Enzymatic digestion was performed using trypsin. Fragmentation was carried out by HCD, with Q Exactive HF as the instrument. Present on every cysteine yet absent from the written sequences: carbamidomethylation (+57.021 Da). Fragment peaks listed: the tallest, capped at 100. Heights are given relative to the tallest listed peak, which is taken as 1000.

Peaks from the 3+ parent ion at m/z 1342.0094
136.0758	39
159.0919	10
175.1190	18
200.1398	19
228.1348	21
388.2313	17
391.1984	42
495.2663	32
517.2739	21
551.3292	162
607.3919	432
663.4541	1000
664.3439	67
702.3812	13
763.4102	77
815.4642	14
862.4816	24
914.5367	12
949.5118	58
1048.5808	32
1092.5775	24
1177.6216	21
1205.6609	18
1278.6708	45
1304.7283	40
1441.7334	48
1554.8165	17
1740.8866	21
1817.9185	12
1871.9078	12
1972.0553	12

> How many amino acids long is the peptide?
Residue count: 35.

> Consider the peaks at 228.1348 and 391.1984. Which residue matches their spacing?
The gap is 163.0636, which matches tyrosine (Y), residue mass 163.0633.

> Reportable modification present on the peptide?
No, none.

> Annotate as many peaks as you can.
y_1 at 175.1190, y_3 at 388.2313, y_4 at 517.2739, y_5 at 664.3439, y_6 at 763.4102, y_7 at 862.4816, y_8 at 949.5118, y_9 at 1048.5808, y_10 at 1177.6216, y_11 at 1278.6708, y_12 at 1441.7334, y_13 at 1554.8165, y_15 at 1740.8866, b_2 at 228.1348, b_3 at 391.1984, b_10 at 1092.5775, b_11 at 1205.6609, b_12 at 1304.7283, a_2 at 200.1398, immonium Y at 136.0758, immonium W at 159.0919

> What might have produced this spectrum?
  NLYPATGYLVLVWETLGMMMGELYTEVSVVFENVR (prob. 0.99)